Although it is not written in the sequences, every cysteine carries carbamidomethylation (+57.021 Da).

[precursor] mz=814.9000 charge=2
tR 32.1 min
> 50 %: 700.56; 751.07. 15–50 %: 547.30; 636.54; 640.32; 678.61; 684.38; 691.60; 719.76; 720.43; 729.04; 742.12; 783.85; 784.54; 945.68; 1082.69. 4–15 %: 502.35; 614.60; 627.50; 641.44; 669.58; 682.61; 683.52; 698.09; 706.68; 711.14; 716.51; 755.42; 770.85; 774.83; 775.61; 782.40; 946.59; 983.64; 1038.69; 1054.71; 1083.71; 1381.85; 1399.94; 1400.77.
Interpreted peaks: no assignments
Peptide matches: unknown
Precursor neutral mass: 1627.785 Da

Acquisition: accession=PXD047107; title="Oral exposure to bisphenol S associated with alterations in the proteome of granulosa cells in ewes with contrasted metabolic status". The biological material was derived from Ovis aries. Recorded for this sample: strain: Ile-de-France; material: granulosa cells from preovulatory follicles; fraction: gel band 1. The digest was prepared with trypsin. Spectra from LTQ Orbitrap Velos. Low-resolution MS/MS; allow 0.5 m/z on fragment masses.